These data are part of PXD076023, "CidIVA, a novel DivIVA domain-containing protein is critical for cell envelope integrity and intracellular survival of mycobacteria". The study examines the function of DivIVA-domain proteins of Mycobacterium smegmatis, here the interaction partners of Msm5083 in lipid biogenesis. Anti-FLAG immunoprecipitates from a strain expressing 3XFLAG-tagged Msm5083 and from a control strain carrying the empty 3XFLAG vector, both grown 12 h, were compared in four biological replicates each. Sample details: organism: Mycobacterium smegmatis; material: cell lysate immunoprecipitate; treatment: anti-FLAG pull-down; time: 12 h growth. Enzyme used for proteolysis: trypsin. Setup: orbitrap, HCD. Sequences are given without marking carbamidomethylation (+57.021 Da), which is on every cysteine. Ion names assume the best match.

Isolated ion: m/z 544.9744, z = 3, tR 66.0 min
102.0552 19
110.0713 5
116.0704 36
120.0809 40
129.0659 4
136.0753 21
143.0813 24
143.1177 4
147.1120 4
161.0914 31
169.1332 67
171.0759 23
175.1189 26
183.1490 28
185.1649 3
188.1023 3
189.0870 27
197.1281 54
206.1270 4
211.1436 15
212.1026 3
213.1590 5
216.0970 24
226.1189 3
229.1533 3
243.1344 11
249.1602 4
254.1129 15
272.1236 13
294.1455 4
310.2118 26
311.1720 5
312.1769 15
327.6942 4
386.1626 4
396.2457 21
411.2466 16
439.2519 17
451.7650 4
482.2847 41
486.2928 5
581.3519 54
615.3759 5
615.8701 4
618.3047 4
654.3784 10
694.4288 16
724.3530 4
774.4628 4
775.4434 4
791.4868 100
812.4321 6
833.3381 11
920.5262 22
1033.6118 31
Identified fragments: 791.4868 -> y7; 169.1332 -> PV-CO internal; 581.3519 -> y5; 197.1281 -> PV internal; 482.2847 -> y4; 161.0914 -> a2; 1033.6118 -> y9; 183.1490 -> PL-CO internal; 189.0870 -> b2; 175.1189 -> y1; 310.2118 -> PVL internal; 216.0970 -> TN internal; 171.0759 -> b2-H2O; 920.5262 -> y8; 396.2457 -> y7(2+); 102.0552 -> E immonium; 439.2519 -> PVLE internal; 411.2466 -> y3; 694.4288 -> y6; 211.1436 -> PL internal; 312.1769 -> y2; 272.1236 -> b3-H2O; 243.1344 -> LE internal; 311.1720 -> NPV internal; 213.1590 -> VL internal; 110.0713 -> H immonium; 615.3759 -> y11(2+); 451.7650 -> y8-H2O(2+); 774.4628 -> y7-NH3; 386.1626 -> b4-H2O; 206.1270 -> y3(2+); 188.1023 -> TN-CO internal; 212.1026 -> NP internal; 185.1649 -> VL-CO internal
Proposed sequence: STTNPVLEPLVAVHR (0.99)
Monoisotopic mass: 1631.8995 Da; Mass error: +1.1 ppm; Intensity explained: 78%; Cleavages seen: 11 of 14; Observed mass: 1631.901 Da